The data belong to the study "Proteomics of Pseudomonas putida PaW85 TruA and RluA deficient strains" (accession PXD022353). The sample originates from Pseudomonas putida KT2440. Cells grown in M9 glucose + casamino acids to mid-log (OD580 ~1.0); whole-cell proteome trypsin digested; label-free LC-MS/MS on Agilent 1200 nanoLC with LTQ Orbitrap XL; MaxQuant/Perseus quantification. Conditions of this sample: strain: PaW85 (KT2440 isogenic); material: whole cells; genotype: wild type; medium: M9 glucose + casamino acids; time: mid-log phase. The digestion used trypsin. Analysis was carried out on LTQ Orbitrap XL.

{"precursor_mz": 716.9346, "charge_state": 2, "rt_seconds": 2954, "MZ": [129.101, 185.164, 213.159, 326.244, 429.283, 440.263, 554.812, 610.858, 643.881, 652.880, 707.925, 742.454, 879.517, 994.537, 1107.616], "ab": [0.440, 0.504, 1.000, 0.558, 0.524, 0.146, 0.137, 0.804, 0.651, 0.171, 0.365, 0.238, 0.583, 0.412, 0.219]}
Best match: VLLLDHANKPGKK - confident, 99%
Modifications: none | Calculated monoisotopic mass: 1431.8562 Da | Share of listed intensity explained: 95% | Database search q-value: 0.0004 | Source protein: Oxidoreductase with FAD/NAD(P)-binding domain (yhiN, Q88D74)
Identified fragments: 129.101 (y1-H2O+) | 185.164 (a2+) | 213.159 (b2+) | 326.244 (b3+) | 429.283 (y4+) | 440.263 (y8++) | 610.858 (y11++) | 643.881 (b12++) | 707.925 (prec-H2O++) | 742.454 (y7+) | 879.517 (y8+) | 994.537 (y9+) | 1107.616 (y10+)